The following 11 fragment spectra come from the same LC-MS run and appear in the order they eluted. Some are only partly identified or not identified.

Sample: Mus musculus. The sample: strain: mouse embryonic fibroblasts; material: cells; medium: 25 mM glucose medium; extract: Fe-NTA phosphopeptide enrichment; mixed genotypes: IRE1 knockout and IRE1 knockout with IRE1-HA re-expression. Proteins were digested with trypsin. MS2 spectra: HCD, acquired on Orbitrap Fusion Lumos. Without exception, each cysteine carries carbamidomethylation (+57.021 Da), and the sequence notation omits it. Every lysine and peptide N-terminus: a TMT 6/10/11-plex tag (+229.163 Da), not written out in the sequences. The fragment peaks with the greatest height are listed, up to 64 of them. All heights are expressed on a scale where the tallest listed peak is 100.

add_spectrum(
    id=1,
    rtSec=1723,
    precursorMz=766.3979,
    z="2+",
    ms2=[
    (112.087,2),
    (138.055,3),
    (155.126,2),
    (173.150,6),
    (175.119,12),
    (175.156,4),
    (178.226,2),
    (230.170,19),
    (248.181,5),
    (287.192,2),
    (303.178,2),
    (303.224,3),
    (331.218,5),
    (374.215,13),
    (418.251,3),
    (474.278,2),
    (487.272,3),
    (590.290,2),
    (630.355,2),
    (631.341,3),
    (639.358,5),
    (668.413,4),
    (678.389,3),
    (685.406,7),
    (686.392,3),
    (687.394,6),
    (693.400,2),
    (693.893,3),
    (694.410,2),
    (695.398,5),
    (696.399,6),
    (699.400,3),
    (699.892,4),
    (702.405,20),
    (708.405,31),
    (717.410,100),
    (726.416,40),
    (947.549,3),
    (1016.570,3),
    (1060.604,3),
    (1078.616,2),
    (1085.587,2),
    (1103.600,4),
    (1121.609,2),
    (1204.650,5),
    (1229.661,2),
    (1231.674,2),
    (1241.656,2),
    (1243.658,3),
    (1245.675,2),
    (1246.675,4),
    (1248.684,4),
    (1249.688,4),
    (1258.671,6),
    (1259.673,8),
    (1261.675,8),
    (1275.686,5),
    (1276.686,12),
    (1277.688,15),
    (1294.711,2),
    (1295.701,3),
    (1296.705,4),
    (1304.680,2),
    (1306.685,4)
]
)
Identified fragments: immonium R-NH3 112.09 | y(1) 175.12 | tag ion 230.17 | y(3) 303.18 | a(1) 303.22 | b(1) 331.22 | y(4) 374.22 | b(2) 418.25 | y(7)^2 474.28 | b(3)-H3PO4 487.27 | y(6) 590.29 | b(9)-H3PO4^2 630.36 | precursor-H3PO4^2 717.41 | y(7) 947.55 | y(8)-H3PO4 1016.57 | b(6)-H3PO4 1060.60 | y(9)-H3PO4 1103.60
Proposed sequence: TSS[Phospho]KSEAGAR
Conf.: 98%
Chemical formula: C54[13C]8H109N16[15N]2O24P
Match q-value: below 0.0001
Observed mass: 1530.781 Da
Stretches of unproven order: S5-E6, G8-A9

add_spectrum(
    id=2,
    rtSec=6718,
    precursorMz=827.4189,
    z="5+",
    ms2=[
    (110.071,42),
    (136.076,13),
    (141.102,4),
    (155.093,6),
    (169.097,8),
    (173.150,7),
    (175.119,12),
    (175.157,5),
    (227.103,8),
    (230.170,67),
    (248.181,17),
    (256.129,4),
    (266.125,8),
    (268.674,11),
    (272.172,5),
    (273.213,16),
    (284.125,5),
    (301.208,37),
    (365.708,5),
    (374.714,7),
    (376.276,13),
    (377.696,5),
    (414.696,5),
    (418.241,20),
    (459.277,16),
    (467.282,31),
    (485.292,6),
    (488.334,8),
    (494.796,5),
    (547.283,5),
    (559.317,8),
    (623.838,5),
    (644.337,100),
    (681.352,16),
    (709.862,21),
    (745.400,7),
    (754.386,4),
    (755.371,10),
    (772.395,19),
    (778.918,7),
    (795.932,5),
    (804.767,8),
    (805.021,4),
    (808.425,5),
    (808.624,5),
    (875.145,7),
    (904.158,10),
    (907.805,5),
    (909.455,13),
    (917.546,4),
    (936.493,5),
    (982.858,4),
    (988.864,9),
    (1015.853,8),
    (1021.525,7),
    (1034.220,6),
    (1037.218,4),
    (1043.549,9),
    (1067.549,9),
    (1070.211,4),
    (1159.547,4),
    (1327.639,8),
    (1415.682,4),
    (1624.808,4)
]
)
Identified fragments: immonium H 110.07 | immonium Y 136.08 | internal PA-CO 141.10 | internal PA 169.10 | y(1) 175.12 | internal PE 227.10 | tag ion 230.17 | internal SPA 256.13 | internal HQ 266.13 | a(1) 273.21 | internal PEG 284.13 | b(1) 301.21 | y(7)-H2O^2 377.70 | y(4) 418.24 | b(3)-H2O 467.28 | b(3) 485.29 | y(5) 547.28 | y(6) 644.34 | y(7)-H2O 754.39 | y(7)-NH3 755.37 | y(7) 772.40 | y(8) 909.46 | y(10) 1159.55 | y(12) 1327.64 | y(15) 1624.81
Proposed sequence: APSPT[Phospho]TAAGEESCKKPEPLSPASYHQPEGVSR
Conf.: 35%
Alternative assignments: APSPTT[Phospho]AAGEESCKKPEPLSPASYHQPEGVSR (prob. 25%); APS[Phospho]PTTAAGEESCKKPEPLSPASYHQPEGVSR (prob. 25%)
Localization is not certain.
Observed mass: 4132.058 Da

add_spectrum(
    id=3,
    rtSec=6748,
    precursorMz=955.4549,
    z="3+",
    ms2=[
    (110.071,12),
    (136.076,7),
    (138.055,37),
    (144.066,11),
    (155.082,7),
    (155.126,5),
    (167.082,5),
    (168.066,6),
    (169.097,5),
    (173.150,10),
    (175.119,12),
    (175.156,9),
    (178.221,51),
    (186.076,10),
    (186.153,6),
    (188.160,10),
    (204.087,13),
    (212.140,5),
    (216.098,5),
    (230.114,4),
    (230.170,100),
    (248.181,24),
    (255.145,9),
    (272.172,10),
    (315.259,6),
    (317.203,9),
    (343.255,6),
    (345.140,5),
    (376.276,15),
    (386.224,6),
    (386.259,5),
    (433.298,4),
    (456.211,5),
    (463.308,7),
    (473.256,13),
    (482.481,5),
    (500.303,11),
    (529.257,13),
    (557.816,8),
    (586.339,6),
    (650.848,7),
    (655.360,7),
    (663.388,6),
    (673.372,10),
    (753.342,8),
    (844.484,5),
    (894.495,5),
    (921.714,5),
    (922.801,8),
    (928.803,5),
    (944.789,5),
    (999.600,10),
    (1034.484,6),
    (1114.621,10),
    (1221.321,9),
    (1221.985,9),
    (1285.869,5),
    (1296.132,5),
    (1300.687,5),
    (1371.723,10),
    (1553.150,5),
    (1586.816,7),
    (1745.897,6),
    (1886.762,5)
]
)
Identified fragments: immonium Y 136.08 | y(1) 175.12 | internal SGA 216.10 | tag ion 230.17 | y(2)-NH3 255.15 | y(2) 272.17 | b(1) 317.20 | internal SQE 345.14 | b(2)-H3PO4 386.22 | a(2) 456.21 | b(3)-H3PO4 473.26 | y(6)^2 500.30 | y(4) 529.26 | y(7)^2 557.82 | b(4)-H3PO4 586.34 | y(9)^2 650.85 | b(5)-H3PO4 673.37 | b(5)-H2O 753.34 | precursor-H3PO4^3 922.80 | y(6) 999.60 | y(7) 1114.62 | y(9) 1300.69 | y(10) 1371.72 | y(13) 1586.82
Proposed sequence: SS[Phospho]SISYSQESGAAADDIKPCPR
Conf.: 55%
Alternative assignments: SSS[Phospho]ISYSQESGAAADDIKPCPR (prob. 40%)
Localization is not certain.
Observed mass: 2863.343 Da

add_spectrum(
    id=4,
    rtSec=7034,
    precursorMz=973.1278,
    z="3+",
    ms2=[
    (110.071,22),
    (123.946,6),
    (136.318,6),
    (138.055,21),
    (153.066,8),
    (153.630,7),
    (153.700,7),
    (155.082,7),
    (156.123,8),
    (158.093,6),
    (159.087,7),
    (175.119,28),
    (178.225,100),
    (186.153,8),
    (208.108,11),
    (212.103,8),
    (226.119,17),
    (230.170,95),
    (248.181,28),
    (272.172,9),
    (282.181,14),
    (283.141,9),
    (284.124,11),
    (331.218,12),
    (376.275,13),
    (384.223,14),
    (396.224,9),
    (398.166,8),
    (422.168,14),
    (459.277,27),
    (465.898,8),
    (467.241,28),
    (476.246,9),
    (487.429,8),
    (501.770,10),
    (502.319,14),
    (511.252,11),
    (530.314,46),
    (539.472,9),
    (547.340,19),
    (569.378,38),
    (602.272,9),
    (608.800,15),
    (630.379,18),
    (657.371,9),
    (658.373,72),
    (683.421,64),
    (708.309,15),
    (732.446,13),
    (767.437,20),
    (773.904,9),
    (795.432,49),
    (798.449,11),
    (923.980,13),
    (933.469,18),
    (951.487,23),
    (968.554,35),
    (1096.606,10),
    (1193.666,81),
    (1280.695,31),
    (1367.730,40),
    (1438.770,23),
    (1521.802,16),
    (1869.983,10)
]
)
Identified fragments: immonium H 110.07 | internal PG 155.08 | y(1)-NH3 158.09 | y(1) 175.12 | internal NP 212.10 | internal PQ 226.12 | tag ion 230.17 | internal PAL 282.18 | internal PQG 283.14 | internal PGE 284.12 | b(1) 331.22 | internal PQGL 396.22 | internal DNPA 398.17 | b(2) 459.28 | b(7)-H3PO4^2 476.25 | a(3) 502.32 | internal PQGLD 511.25 | b(3) 530.31 | y(5) 569.38 | b(9)^2 602.27 | a(4) 630.38 | b(4) 658.37 | y(6) 683.42 | a(5) 767.44 | b(5) 795.43 | y(7) 798.45 | b(7)-H3PO4 951.49 | y(9) 968.55 | y(10) 1096.61 | y(11) 1193.67 | y(12) 1280.70 | y(13) 1367.73 | y(14) 1438.77 | y(15)-CH4SO 1521.80
Proposed sequence: TQAQHSS[Phospho]PGEM[Oxidation]ASSPQGLDNPALLR
Conf.: 60%
Alternative assignments: TQAQHS[Phospho]SPGEM[Oxidation]ASSPQGLDNPALLR (prob. 40%)
Localization is not certain.
Observed mass: 2916.362 Da

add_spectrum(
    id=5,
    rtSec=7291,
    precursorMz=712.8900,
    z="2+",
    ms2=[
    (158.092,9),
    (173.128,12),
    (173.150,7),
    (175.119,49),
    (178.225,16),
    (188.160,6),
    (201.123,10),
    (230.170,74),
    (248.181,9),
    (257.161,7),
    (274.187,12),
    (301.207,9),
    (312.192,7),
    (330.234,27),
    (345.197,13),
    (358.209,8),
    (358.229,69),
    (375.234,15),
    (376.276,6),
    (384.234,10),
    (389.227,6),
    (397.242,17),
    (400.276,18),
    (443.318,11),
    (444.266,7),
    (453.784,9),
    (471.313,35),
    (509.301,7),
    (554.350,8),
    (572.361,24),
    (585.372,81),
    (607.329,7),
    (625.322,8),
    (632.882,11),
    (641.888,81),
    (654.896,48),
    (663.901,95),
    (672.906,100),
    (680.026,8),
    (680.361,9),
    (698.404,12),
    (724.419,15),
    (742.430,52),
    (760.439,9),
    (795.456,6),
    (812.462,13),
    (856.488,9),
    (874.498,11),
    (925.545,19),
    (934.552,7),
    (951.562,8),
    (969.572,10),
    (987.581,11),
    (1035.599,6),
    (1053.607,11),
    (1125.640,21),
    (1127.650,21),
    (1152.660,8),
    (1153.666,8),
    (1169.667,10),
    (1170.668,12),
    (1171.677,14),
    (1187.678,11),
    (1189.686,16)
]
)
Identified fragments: y(1)-NH3 158.09 | internal TV-CO 173.13 | y(1) 175.12 | internal TV 201.12 | tag ion 230.17 | y(2)-NH3 257.16 | y(2) 274.19 | internal PIT 312.19 | a(1) 330.23 | y(3)-NH3 358.21 | b(1) 358.23 | y(3) 375.23 | a(2) 443.32 | b(2) 471.31 | b(3)-H2O 554.35 | b(3) 572.36 | y(5) 585.37 | precursor-H3PO4^2 663.90 | b(5)-H3PO4 742.43 | y(8)-H3PO4 856.49 | y(9)-H3PO4 969.57 | b(8)-H3PO4 1053.61
Proposed sequence: QITTS[Phospho]PITVR
Conf.: 95%
Chemical formula: C56[13C]4H107N15[15N]O21P
Observed mass: 1423.765 Da
Stretches of unproven order: T4-S5, P6-I7

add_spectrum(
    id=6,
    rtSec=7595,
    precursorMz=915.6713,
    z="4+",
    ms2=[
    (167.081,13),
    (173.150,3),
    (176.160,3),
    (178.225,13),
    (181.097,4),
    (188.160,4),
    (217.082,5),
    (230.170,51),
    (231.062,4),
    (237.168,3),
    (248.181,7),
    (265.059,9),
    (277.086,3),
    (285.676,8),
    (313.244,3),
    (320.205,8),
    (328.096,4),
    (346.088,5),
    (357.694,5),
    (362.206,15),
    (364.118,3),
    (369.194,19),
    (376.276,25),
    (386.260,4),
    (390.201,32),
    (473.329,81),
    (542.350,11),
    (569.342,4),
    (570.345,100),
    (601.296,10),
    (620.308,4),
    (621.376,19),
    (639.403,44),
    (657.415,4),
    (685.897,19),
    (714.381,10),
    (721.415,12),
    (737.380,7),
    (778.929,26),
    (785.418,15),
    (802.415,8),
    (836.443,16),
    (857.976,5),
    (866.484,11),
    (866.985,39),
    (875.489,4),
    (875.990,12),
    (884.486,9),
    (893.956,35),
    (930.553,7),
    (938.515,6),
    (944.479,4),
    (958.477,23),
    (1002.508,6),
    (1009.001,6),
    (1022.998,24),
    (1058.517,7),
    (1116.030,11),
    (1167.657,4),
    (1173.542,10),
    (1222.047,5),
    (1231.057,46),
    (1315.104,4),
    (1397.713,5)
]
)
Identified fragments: internal SE 217.08 | tag ion 230.17 | internal DD 231.06 | y(2)^2 237.17 | internal PS[Phospho] 265.06 | internal EM[Oxidation] 277.09 | y(4)-H3PO4^2 320.21 | internal DDD 346.09 | a(1) 362.21 | internal SEM[Oxidation] 364.12 | y(4)^2 369.19 | y(1) 376.28 | b(1) 390.20 | y(2) 473.33 | y(3)-H3PO4 542.35 | b(3) 601.30 | b(7)^2 621.38 | y(4)-H3PO4 639.40 | internal AVKE 657.42 | b(8)^2 685.90 | b(4) 714.38 | b(9)^2 721.42 | y(4) 737.38 | b(10)^2 778.93 | b(5) 785.42 | b(11)^2 836.44 | b(6)-H2O 866.48 | b(6) 884.49 | b(12)^2 893.96 | b(13)^2 958.48 | y(7)-H3PO4 1002.51 | b(14)^2 1023.00 | b(15)^2 1058.52 | b(16)^2 1116.03 | b(17)^2 1173.54 | b(18)-H2O^2 1222.05 | b(18)^2 1231.06 | b(20)-H2O^2 1315.10
Proposed sequence: CPNLAVKEADDDEEADDDVSEM[Oxidation]PS[Phospho]PK
Conf.: 99%
Chemical formula: C140[13C]12H243N33[15N]3O61PS2
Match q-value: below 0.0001
Observed mass: 3658.656 Da
Stretches of unproven order: P2-N3, V19-M22, P23-S24

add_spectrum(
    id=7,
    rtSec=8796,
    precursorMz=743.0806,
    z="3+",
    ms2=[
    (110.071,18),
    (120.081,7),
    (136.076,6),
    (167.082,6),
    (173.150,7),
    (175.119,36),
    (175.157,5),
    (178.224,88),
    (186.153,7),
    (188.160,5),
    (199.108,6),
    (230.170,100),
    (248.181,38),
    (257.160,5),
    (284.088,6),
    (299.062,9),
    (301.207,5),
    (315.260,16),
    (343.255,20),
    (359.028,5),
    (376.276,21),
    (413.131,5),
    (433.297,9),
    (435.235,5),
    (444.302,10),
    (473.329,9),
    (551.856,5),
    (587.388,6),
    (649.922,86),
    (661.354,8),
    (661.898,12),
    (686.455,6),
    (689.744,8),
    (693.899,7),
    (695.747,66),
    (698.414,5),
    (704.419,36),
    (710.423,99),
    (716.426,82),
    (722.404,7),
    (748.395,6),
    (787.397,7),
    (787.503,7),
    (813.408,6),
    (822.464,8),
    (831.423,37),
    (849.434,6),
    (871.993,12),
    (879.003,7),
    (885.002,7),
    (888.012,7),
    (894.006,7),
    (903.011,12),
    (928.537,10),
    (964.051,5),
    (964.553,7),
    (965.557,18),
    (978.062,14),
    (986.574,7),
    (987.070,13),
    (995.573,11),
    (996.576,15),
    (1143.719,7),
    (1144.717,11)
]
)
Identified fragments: y(1) 175.12 | tag ion 230.17 | y(2)-NH3 257.16 | a(1) 315.26 | b(1) 343.26 | b(2) 444.30 | a(3) 473.33 | y(5) 587.39 | y(10)^2 649.92 | b(4) 661.35 | y(6) 686.46 | precursor-H3PO4^3 710.42 | b(10)-H3PO4^2 722.40 | y(7) 787.50 | b(12)-H3PO4^2 822.46 | b(6)-H3PO4 831.42 | b(13)-H3PO4^2 879.00 | y(15)-H3PO4^2 894.01 | b(14)-H3PO4^2 928.54
Proposed sequence: ITGCTS[Phospho]PGKTVTIVVR
Conf.: 70%
Alternative assignments: ITGCT[Phospho]SPGKTVTIVVR (prob. 30%)
Localization is not certain.
Observed mass: 2226.220 Da

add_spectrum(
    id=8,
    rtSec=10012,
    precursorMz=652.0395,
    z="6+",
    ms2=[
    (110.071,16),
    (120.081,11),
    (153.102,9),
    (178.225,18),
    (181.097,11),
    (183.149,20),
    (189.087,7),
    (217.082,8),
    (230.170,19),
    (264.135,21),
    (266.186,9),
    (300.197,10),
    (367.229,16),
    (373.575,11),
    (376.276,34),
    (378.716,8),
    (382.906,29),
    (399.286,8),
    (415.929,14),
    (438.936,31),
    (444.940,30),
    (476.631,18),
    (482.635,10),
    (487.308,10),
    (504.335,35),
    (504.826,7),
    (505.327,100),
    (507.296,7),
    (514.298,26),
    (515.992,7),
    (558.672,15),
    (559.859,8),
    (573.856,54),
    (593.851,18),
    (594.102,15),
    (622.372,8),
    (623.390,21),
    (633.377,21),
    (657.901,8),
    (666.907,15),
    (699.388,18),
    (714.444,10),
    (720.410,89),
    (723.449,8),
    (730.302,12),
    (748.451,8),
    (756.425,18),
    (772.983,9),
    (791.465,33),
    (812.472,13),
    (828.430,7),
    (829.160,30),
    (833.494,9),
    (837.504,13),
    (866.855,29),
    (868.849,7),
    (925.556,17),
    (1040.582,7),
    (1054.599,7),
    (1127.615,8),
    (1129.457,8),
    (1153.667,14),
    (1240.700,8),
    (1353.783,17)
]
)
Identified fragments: immonium H 110.07 | internal SE-CO 189.09 | internal SE 217.08 | tag ion 230.17 | y(1) 376.28 | b(6)^3 382.91 | b(3)^2 399.29 | b(7)^3 415.93 | b(8)^3 444.94 | b(9)^3 482.64 | y(2)-NH3 487.31 | y(2) 504.34 | b(5)^2 505.33 | y(7)-H3PO4^2 507.30 | b(11)^3 558.67 | b(6)^2 573.86 | b(7)^2 623.39 | y(3) 633.38 | b(8)-H2O^2 657.90 | b(8)^2 666.91 | internal EPKD 699.39 | b(9)-H2O^2 714.44 | y(4) 720.41 | b(9)^2 723.45 | b(14)^3 748.45 | b(10)^2 772.98 | b(15)^3 791.47 | internal PKDEI 812.47 | b(16)^3 829.16 | y(5) 833.49 | b(11)^2 837.50 | b(17)^3 866.86 | internal PKDEIL 925.56
Proposed sequence: KPLPDHVSIVEPKDEILPTT[Phospho]PISEQK
Conf.: 90%
Alternative assignments: KPLPDHVSIVEPKDEILPT[Phospho]TPISEQK (prob. 10%)
Localization is not certain.
Chemical formula: C163[13C]16H297N36[15N]4O53P
Observed mass: 3906.193 Da
Stretches of unproven order: K1-L3, P4-D5, P12-D14, P18-P21

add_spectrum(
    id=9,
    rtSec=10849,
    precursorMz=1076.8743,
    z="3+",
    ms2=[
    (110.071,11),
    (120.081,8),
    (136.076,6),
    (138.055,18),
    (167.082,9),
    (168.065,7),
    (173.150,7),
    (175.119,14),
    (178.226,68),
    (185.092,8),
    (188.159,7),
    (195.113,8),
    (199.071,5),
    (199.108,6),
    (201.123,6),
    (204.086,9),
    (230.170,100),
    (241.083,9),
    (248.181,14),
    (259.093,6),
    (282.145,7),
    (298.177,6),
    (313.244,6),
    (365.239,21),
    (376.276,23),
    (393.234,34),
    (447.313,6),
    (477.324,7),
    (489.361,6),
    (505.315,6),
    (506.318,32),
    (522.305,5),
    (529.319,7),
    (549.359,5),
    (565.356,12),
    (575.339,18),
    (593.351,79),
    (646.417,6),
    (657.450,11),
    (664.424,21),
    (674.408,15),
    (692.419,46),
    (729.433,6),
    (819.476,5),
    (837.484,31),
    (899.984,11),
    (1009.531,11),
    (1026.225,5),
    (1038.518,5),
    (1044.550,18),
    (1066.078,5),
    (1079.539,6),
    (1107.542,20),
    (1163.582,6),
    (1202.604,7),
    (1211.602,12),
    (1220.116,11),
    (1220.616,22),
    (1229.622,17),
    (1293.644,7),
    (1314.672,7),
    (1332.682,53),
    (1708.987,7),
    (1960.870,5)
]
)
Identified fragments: immonium F 120.08 | immonium Y 136.08 | internal PS-H2O 167.08 | y(1) 175.12 | internal PS 185.09 | internal PP 195.11 | internal LS 201.12 | tag ion 230.17 | internal PPS 282.15 | internal PSI 298.18 | a(1) 365.24 | b(1) 393.23 | b(2) 506.32 | y(4) 522.31 | a(3) 565.36 | b(3)-H2O 575.34 | b(3) 593.35 | a(4) 664.42 | b(4)-H2O 674.41 | b(4) 692.42 | y(7)-H2O 819.48 | y(7) 837.48 | b(15)-H3PO4^2 899.98 | y(9) 1009.53 | y(20)-H3PO4^2 1079.54 | y(23)-H3PO4^2 1220.12 | y(23)-H3PO4^2 13C 1220.62 | y(12)-H2O 1314.67 | y(12) 1332.68
Proposed sequence: YLSVPPSPSISESRS[Phospho]PPEGDTTLFLSR
Conf.: 65%
Alternative assignments: YLSVPPS[Phospho]PSISESRSPPEGDTTLFLSR (prob. 10%); YLSVPPSPS[Phospho]ISESRSPPEGDTTLFLSR (prob. 5%)
Localization is not certain.
Observed mass: 3227.601 Da

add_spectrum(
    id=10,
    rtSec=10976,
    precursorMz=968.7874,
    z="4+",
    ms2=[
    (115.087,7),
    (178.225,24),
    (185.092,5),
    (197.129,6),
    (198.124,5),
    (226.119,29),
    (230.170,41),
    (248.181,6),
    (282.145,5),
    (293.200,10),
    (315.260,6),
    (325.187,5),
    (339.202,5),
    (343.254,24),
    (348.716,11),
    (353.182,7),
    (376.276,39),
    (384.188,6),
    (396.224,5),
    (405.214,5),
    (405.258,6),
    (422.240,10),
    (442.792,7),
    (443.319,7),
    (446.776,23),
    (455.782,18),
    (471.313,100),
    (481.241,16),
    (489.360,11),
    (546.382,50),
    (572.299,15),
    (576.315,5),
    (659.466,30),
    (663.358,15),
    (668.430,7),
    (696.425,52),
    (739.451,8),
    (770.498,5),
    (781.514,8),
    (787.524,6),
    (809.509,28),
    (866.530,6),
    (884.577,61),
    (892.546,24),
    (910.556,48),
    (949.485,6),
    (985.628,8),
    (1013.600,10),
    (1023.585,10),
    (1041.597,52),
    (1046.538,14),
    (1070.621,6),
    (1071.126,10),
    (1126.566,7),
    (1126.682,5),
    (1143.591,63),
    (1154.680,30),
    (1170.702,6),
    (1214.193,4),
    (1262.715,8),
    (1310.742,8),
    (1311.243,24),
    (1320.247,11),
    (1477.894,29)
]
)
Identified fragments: internal PS 185.09 | internal QP-CO 198.12 | internal QP 226.12 | tag ion 230.17 | internal PPS 282.15 | a(1) 315.26 | internal PQI 339.20 | b(1) 343.25 | internal PPSA 353.18 | y(1) 376.28 | internal PSAQ 384.19 | internal PLGQ 396.22 | y(6)^2 442.79 | a(2) 443.32 | b(2) 471.31 | internal PPSAQ 481.24 | y(2) 489.36 | y(3) 546.38 | y(4) 659.47 | a(4) 668.43 | b(4) 696.43 | y(12)^2 739.45 | y(5)-NH3 770.50 | a(5) 781.51 | y(5) 787.52 | b(5) 809.51 | y(6) 884.58 | b(6)-H2O 892.55 | b(6) 910.56 | y(7) 985.63 | a(7) 1013.60 | b(7)-H2O 1023.59 | b(7) 1041.60 | y(18)-H3PO4^2 1070.62 | y(18)-H3PO4^2 13C 1071.13 | a(8) 1126.68 | b(8) 1154.68 | y(9) 1170.70 | y(23)-H3PO4^2 1310.74 | y(23)-H3PO4^2 13C 1311.24 | y(12) 1477.89
Proposed sequence: LQPQITMIPPSAQPPRTQT[Phospho]PPLGQTPQLGLK
Conf.: 70%
Alternative assignments: LQPQITMIPPSAQPPRT[Phospho]QTPPLGQTPQLGLK (prob. 15%); LQPQITMIPPS[Phospho]AQPPRTQTPPLGQTPQLGLK (prob. 10%)
Localization is not certain.
Observed mass: 3871.120 Da

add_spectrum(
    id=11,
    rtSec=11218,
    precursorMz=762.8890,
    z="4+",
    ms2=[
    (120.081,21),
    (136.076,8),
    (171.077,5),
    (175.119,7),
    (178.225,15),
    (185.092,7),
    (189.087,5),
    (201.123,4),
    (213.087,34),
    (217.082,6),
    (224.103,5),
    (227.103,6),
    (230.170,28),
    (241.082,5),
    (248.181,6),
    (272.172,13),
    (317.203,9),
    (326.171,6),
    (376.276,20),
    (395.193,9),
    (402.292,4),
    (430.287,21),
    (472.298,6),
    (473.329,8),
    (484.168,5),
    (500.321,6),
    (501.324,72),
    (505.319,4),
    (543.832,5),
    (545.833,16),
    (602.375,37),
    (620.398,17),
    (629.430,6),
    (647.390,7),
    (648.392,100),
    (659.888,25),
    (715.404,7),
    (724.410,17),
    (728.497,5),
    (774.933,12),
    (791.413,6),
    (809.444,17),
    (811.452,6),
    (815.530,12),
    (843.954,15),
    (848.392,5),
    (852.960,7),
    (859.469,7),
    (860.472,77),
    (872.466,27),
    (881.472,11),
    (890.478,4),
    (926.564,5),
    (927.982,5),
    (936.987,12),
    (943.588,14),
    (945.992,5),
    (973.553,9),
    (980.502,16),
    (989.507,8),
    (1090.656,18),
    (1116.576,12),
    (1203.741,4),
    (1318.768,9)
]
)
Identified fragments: immonium F 120.08 | y(1) 175.12 | internal PD-CO 185.09 | internal SE-CO 189.09 | internal LS 201.12 | internal PD 213.09 | internal SE 217.08 | tag ion 230.17 | y(2) 272.17 | b(1) 317.20 | internal PDL 326.17 | a(2) 402.29 | b(2) 430.29 | y(6)^2 472.30 | a(3) 473.33 | b(3) 501.32 | y(7)^2 545.83 | y(8)^2 602.38 | a(4) 620.40 | y(3) 629.43 | b(4) 648.39 | y(9)^2 659.89 | y(10)-H2O^2 715.40 | y(10)^2 724.41 | y(4) 728.50 | y(11)^2 774.93 | y(12)-H3PO4^2 809.44 | y(5) 815.53 | y(13)-H3PO4^2 852.96 | b(6) 860.47 | y(14)-H3PO4^2 881.47 | y(6)-NH3 926.56 | y(6) 943.59 | y(15)-H3PO4^2 945.99 | b(7) 973.55 | y(16)-H3PO4^2 989.51 | y(7) 1090.66 | y(8) 1203.74 | y(9) 1318.77
Proposed sequence: SLAFPDLSEGSS[Phospho]TEDLFQSVKPR
Conf.: 80%
Alternative assignments: SLAFPDLSEGS[Phospho]STEDLFQSVKPR (prob. 10%); SLAFPDLSEGSST[Phospho]EDLFQSVKPR (prob. 5%)
Localization is not certain.
Observed mass: 3047.527 Da